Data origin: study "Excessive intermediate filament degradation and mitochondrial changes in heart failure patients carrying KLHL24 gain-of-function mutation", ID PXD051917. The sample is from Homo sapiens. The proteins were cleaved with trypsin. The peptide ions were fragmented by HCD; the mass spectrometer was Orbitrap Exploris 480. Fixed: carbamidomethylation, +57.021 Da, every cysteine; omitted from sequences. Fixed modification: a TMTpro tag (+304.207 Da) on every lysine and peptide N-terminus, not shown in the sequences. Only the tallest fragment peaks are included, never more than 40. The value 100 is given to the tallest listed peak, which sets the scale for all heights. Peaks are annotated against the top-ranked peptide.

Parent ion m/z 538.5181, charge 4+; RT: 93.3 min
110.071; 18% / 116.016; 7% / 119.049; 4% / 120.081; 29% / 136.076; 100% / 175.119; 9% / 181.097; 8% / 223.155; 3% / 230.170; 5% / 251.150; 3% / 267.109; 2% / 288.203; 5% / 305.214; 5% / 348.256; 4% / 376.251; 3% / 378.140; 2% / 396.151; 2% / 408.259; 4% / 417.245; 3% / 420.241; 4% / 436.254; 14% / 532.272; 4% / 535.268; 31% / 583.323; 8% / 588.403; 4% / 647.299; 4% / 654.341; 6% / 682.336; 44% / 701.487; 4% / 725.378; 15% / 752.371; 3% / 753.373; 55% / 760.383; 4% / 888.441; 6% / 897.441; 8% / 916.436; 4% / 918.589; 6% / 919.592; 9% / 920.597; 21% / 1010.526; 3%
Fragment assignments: 136.076 -> Y immonium | 120.081 -> F immonium | 110.071 -> H immonium | 436.254 -> b1+ | 175.119 -> y1+ | 897.441 -> y7+ | 583.323 -> b2+ | 305.214 -> whole tag | 288.203 -> y2+ | 760.383 -> y6+ | 647.299 -> y5+ | 532.272 -> y4+ | 408.259 -> a1+ | 1010.526 -> y8+ | 251.150 -> int HL | 417.245 -> y3+ | 223.155 -> int HL-CO | 267.109 -> int EH | 396.151 -> int EEH | 378.140 -> int EEH-H2O
Best hit: MFYEEHLHLDDEIR (99%)
Modifications: only the fixed ones | Mass error: +0.3 ppm | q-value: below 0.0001 | Neutral mass: 2150.043 Da